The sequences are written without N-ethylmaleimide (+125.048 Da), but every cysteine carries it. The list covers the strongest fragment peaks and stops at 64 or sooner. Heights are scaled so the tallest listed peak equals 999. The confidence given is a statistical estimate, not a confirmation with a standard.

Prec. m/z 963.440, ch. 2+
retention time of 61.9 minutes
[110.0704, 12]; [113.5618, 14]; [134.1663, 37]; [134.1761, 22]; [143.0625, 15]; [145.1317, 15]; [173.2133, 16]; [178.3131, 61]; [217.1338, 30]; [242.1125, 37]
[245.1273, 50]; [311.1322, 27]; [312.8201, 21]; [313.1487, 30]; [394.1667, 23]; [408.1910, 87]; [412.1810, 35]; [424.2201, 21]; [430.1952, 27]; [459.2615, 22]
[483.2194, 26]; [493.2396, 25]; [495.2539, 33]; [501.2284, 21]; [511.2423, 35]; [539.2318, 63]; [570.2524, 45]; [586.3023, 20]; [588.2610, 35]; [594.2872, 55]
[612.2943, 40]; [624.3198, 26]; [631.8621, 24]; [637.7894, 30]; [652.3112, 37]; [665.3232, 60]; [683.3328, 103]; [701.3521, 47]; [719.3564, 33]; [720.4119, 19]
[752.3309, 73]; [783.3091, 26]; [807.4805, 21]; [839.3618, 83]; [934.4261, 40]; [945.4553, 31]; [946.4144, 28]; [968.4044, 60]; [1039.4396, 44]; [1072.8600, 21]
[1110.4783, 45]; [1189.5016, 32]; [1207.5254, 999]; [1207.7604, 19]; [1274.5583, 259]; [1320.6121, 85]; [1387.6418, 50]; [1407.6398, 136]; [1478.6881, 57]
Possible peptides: {"ASTSTASLPAAESPDDMFK": "99%"}
PTMs: none
Molecular formula: C81H128N20O32S
Calculated monoisotopic mass: 1924.8724 Da
Bonds covered: 9 of 18
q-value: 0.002
Neutral mass: 1924.865 Da
Order not fixed by the main ion series: A1-T5, P14-K19
What each peak is:
1207.5254 y11
1407.6398 y13
408.1910 y3-NH3
1320.6121 y12
839.3618 y7
752.3309 y6
968.4044 y8
1478.6881 y14
701.3521 b8-H2O
1110.4783 y10
1039.4396 y9
242.1125 b3-H2O
588.2610 b7-H2O
719.3564 b8
430.1952 b5-H2O
501.2284 b6-H2O

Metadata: Species in the dataset: Yarrowia lipolytica and Rhodotorula toruloides. Sample details: strain: IFO0880; material: cells; method: label-free data-dependent acquisition, Orbitrap Fusion Lumos. Peptides were generated by digestion with trypsin. Fragmentation method: HCD.